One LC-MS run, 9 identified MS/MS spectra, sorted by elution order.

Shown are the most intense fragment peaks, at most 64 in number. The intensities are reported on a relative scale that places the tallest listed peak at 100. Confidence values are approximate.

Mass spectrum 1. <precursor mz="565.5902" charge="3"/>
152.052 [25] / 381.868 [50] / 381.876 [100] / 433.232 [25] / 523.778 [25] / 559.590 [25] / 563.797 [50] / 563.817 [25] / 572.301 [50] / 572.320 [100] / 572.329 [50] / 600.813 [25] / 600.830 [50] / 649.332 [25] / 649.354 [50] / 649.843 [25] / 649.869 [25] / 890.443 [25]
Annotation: 523.778 -> y10 2+; 572.301 -> y11 2+ +P; 600.813 -> y12 2+ +G; 649.354 -> y13 2+ +P; 433.232 -> y13 3+; 563.797 -> y11-NH3 2+; 559.590 -> p-H2O 3+
Match: DDS[Phospho]PGPPGQAAHGRPR (90%)
Mods: phosphorylation on S3

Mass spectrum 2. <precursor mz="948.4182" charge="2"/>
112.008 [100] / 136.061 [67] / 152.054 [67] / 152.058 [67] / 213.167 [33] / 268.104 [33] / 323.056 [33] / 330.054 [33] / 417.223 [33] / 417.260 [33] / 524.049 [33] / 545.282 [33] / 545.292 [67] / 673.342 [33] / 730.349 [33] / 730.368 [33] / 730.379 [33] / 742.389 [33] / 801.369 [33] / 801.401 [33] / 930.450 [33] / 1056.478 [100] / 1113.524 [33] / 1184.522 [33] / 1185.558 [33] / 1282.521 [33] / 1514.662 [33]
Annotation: 417.223 -> y5; 545.282 -> y7 +GA; 673.342 -> y9 +GA; 730.368 -> y10 +G; 801.401 -> y11 +A; 930.450 -> y12 +E; 1282.521 -> y16; 1056.478 -> y14-H3PO4; 1514.662 -> y20-H3PO4
Match: VLAGGSEAGGS[Phospho]EAGGAGAGAGGR (90%)
Mods: phosphorylation on S11

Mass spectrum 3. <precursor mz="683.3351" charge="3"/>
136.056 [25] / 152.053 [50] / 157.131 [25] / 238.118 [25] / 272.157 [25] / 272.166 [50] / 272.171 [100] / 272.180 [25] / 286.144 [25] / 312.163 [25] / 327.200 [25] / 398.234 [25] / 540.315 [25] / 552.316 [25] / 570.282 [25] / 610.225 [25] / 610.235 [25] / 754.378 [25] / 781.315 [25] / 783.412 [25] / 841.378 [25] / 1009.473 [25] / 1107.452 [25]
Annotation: 272.171 -> y2 +PR; 610.235 -> y6; 1107.452 -> y13; 327.200 -> b4; 398.234 -> b5 +A; 540.315 -> b7 +AA; 841.378 -> y11-H3PO4; 1009.473 -> y13-H3PO4; 157.131 -> a2
Match: ALAAAAATAASAPASAGGGGGGS[Phospho]PR (90%)
Mods: phosphorylation on S23

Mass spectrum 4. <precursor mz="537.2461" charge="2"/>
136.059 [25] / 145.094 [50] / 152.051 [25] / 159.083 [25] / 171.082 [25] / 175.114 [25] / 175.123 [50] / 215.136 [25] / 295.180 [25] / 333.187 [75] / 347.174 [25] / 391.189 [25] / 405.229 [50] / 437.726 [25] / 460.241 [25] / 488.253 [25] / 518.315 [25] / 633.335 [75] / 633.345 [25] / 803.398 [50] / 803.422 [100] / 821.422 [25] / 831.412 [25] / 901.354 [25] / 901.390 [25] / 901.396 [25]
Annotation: 405.229 -> y3 +VMR; 518.315 -> y4 +L; 633.335 -> y5 +D; 901.390 -> y7 +S[Phospho]T; 803.398 -> y7-H3PO4; 437.726 -> y8-H3PO4 2+; 488.253 -> p-H3PO4 2+
Match: TAS[Phospho]TDLVMR (90%); alternatively TAST[Phospho]DLVMR (5%)
Localization is not certain.
Mods: phosphorylation on S3

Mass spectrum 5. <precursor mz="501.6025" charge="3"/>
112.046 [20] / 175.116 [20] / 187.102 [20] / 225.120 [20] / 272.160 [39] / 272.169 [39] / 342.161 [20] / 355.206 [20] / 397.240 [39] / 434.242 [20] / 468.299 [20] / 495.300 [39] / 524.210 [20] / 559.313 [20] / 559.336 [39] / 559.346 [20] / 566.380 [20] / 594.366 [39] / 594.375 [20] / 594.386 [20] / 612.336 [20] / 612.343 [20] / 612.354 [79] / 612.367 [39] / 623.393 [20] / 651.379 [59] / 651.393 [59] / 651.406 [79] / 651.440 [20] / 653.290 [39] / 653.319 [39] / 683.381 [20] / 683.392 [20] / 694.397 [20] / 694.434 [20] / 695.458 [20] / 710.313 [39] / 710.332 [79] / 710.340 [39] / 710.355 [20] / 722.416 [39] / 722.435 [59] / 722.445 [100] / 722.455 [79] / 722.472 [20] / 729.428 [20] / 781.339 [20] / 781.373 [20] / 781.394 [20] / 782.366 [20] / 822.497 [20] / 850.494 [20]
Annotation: 175.116 -> y1 +R; 272.169 -> y2 +P; 653.290 -> y5 +SLT[Phospho]; 710.332 -> y6 +G; 781.373 -> y7 +A; 495.300 -> b5; 594.375 -> b6 +V; 651.393 -> b7 +G; 722.435 -> b8 +A; 397.240 -> b9 2+ +A; 850.494 -> b10 +G; 355.206 -> y3-H3PO4; 468.299 -> y4-H3PO4; 612.343 -> y6-H3PO4; 683.381 -> y7-H3PO4; 566.380 -> a6; 822.497 -> a10
Match: RPLAGVGAAGSLT[Phospho]PR (99%)
Mods: phosphorylation on T13

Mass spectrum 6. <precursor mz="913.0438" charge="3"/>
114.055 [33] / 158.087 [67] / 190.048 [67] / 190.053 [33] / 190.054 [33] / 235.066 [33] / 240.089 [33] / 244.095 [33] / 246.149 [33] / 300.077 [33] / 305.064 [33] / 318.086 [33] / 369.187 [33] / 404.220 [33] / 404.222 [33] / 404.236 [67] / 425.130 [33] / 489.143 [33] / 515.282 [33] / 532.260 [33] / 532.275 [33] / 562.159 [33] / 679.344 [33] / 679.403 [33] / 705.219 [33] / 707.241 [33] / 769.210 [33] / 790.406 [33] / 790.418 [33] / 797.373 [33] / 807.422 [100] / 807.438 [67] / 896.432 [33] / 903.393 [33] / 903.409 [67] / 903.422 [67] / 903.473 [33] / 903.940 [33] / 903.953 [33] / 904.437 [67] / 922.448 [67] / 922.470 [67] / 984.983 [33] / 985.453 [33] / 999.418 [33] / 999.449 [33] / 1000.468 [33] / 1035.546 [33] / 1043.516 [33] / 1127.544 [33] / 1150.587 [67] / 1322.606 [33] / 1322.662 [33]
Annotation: 404.222 -> y4; 532.275 -> y5 +Q; 679.344 -> y6 +F; 807.422 -> y7 +Q; 922.448 -> y8 +D; 1035.546 -> y9 +L; 1322.606 -> y12 +GDD; 797.373 -> y14 2+ +RD; 903.409 -> y16 2+ +PD; 190.054 -> b1 +[Acetyl]-M[Oxidation]; 769.210 -> b6; 904.437 -> y8-H2O; 369.187 -> int. PDR
Match: [Acetyl]-M[Oxidation]DDSM[Oxidation]DYPDRDGDDLDQFQGTAR (90%)
Mods: acetylation on the N-terminus, oxidation on M1 and oxidation on M5

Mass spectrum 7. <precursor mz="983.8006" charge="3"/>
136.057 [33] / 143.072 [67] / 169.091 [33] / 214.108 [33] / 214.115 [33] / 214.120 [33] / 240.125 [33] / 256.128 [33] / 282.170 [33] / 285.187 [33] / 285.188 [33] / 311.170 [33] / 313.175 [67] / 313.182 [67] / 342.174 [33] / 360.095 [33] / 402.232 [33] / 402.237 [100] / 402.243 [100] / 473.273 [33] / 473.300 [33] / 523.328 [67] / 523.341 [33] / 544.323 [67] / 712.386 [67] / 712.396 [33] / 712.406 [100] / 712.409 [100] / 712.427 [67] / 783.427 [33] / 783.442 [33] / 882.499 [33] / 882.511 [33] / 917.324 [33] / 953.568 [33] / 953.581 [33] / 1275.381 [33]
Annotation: 402.237 -> y4; 473.273 -> y5 +A; 712.396 -> y8 +PAA; 783.442 -> y9 +A; 882.499 -> y10 +V; 214.120 -> b3 +AAA; 313.182 -> b4 +V; 523.328 -> b6 +PL; 256.128 -> int. PAS; 311.170 -> int. APAA
Match: AAAVPLPDDDDDEDENDAGAAVAPAAAPASK (90%)
Mods: none

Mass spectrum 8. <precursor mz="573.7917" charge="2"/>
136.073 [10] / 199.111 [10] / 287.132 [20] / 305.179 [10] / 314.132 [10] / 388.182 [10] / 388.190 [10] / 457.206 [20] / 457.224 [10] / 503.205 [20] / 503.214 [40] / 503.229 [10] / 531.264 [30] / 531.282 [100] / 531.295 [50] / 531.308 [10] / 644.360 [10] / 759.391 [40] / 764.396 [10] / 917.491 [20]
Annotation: 305.179 -> y3 +SAK; 531.282 -> y5 +PE; 644.360 -> y6 +I; 759.391 -> y7 +D; 388.190 -> b3 +[Gln->pyro-Glu]-QYL; 503.214 -> b4 +D; 136.073 -> immonium Y
Match: [Gln->pyro-Glu]-QYLDIPESAK (90%)
Mods: cyclisation to pyroglutamate on the N-terminus

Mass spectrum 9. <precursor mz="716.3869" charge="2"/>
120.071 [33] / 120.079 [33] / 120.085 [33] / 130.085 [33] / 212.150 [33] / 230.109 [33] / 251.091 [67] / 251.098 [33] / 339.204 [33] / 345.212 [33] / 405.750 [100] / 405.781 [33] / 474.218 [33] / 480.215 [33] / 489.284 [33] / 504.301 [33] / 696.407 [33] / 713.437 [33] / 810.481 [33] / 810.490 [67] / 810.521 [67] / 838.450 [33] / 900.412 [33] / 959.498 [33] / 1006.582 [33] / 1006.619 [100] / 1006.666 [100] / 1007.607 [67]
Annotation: 713.437 -> y7; 810.481 -> y8 +P; 405.750 -> y8 2+; 1006.619 -> y10 +PV; 696.407 -> y7-NH3; 251.098 -> a2; 120.079 -> immonium F
Match: DYFPVPPLSAGLR (90%)
Mods: none

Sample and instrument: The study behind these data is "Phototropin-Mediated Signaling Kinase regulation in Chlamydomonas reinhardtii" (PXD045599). The specimen is from Chlamydomonas reinhardtii. Phosphoproteomics of Chlamydomonas reinhardtii wild type and phototropin mutant cells to find kinases in the phototropin signaling pathway. Cells were dark acclimated and then exposed to blue light. The digesting enzyme was trypsin. The instrument used was TripleTOF 5600.